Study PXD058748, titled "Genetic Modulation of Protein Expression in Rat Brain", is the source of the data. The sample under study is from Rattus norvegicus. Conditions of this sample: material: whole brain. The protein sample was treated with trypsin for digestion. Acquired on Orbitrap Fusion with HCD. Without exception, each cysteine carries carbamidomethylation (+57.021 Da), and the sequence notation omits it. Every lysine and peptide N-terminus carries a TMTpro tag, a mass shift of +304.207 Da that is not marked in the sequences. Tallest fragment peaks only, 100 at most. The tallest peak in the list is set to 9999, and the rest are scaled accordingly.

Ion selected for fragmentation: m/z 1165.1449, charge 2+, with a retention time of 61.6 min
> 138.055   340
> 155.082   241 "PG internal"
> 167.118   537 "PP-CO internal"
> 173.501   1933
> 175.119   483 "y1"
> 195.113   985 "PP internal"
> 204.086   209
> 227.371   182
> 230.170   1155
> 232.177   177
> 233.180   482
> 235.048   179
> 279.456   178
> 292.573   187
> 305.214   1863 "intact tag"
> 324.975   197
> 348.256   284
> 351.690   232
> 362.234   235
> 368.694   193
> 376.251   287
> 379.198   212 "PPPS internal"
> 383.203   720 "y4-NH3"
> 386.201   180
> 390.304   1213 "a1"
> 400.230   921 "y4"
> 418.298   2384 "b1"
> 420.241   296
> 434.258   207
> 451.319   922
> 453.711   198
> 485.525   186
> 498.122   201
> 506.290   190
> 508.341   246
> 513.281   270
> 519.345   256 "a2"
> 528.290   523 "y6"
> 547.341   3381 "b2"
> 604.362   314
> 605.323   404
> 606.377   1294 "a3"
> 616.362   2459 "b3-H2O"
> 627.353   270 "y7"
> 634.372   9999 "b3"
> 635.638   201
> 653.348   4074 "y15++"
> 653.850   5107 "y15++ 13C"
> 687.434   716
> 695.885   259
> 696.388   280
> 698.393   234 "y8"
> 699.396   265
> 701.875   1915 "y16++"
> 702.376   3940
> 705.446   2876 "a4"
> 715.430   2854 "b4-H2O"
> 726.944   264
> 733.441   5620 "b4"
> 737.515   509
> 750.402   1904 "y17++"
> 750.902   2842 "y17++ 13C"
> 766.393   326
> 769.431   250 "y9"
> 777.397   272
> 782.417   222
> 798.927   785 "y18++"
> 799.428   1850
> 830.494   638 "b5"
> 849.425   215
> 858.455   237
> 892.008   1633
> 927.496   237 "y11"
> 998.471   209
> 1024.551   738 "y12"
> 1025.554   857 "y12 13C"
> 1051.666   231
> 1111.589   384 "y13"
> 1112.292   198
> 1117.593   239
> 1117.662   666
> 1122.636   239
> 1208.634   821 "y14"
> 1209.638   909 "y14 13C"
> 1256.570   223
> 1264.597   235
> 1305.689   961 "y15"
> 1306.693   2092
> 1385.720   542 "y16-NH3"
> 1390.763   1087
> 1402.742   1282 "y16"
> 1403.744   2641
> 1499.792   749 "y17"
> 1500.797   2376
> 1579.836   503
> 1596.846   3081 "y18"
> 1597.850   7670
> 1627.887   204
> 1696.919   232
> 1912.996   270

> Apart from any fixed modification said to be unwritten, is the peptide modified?
No, none to report.

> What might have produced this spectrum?
1. LESVPPPPPSPSAAAVGAPGAR (confidence 99%)

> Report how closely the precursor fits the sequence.
The deviation from the calculated m/z of 1165.1454 is -0.4 ppm.

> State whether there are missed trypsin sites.
No site was missed.